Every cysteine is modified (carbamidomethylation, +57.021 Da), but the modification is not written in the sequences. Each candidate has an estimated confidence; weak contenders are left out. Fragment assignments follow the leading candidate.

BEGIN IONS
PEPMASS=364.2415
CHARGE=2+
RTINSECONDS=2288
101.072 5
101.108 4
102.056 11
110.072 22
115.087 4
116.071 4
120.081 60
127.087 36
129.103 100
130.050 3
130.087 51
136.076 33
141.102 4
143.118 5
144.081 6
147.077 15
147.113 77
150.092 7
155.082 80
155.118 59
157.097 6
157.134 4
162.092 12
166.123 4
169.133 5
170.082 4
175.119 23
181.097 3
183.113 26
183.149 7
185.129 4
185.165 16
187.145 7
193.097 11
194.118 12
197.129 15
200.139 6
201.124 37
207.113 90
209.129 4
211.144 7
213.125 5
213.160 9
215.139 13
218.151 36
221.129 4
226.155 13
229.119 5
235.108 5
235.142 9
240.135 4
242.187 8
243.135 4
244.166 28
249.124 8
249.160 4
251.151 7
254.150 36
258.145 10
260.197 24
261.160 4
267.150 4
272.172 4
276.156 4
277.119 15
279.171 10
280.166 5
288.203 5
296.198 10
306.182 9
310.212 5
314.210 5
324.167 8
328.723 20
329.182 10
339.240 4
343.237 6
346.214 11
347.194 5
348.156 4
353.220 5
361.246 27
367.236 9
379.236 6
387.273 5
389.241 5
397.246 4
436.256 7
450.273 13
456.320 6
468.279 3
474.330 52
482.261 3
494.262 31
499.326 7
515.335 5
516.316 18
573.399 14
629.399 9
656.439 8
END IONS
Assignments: none made
Suggested sequence: unassigned
Observed mass: 726.468 Da

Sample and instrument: The proteins underwent trypsin digestion. Fragment spectra were generated by HCD and measured on Q Exactive.